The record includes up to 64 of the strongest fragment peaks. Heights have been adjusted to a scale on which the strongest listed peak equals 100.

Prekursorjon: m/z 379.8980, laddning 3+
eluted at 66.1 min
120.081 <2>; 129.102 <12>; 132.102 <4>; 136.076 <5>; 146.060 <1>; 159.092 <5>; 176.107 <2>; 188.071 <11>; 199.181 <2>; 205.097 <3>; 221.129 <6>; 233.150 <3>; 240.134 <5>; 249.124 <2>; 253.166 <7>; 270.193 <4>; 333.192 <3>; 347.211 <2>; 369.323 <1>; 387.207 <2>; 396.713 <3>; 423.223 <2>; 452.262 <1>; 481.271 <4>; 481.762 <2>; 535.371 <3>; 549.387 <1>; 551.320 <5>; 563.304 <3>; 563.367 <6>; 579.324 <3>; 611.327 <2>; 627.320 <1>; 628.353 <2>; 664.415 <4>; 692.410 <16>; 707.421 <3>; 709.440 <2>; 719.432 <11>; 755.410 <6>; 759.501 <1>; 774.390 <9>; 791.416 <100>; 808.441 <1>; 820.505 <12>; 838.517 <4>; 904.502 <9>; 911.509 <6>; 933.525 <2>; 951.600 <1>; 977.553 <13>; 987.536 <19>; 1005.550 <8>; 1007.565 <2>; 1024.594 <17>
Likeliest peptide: ILRPPVEKW (90%)
Calculated monoisotopic mass: 1136.6706 Da
Explained intensity: 12%
Cleavages seen: 5 of 8
Species: Homo sapiens
Stretches of unproven order: P4-E7
Peak identities:
  1024.59 y8
  911.51 y7
  755.41 y6
  159.09 immonium W
  205.10 y1
  333.19 y2
  199.18 a2
  1007.57 y8-17

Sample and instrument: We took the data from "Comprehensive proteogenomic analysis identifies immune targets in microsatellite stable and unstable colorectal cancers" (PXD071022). The sample originates from Homo sapiens. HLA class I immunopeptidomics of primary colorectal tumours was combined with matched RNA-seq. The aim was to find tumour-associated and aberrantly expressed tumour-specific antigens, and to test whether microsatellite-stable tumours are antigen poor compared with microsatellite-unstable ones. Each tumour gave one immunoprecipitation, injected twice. The sample: material: primary tumor tissue (colon); clinical group: colorectal adenocarcinoma; extract: HLA class I peptides (W6/32 immunoprecipitation). No protease was used to prepare these peptides. Run on Orbitrap Ascend.